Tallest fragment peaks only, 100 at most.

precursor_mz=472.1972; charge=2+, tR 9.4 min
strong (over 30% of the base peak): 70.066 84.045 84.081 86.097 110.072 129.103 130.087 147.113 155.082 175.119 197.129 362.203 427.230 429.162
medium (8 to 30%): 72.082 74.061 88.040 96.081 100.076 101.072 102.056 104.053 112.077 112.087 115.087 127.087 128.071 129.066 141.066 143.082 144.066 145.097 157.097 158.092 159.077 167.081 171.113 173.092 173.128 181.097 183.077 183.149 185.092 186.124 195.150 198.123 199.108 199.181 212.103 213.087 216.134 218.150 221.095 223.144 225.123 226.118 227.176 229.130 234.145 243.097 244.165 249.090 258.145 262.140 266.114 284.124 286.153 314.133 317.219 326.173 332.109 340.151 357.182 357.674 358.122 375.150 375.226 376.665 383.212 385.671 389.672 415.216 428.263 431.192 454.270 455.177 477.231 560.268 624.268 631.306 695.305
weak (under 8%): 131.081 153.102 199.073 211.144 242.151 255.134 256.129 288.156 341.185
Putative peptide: M(+15.99)TAM(+15.99)DGASK
Estimated confidence: 0.99
Monoisotopic mass: 942.3787 Da
Error: +1.2 ppm
Explained intensity: 29%
Bond coverage: 6 of 8
Species: Caenorhabditis elegans
Precursor neutral mass: 942.380 Da
Order taken from the database: M1-T2, G6-A7
Identified fragments:
m/z 147.113: y1
m/z 129.103: y1-H2O
m/z 84.081: K-NH3 immonium
m/z 130.087: y1-NH3
m/z 362.203: y4
m/z 234.145: y2
m/z 74.061: T immonium
m/z 695.305: y7
m/z 249.090: b2
m/z 477.231: y5
m/z 624.268: y6
m/z 631.306: y7-CH4SO
m/z 221.095: a2
m/z 185.092: b2-CH4SO
m/z 560.268: y6-CH4SO
m/z 216.134: y2-H2O
m/z 389.672: y8-H2O++
m/z 104.053: M immonium
m/z 173.092: y4-NH3++
m/z 88.040: D immonium
m/z 288.156: y3-NH3
m/z 256.129: b3-CH4SO

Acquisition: The study covers Caenorhabditis elegans and Homo sapiens. The digest was prepared with trypsin. Mass spectrometer: Q Exactive HF. Fragmentation method: HCD.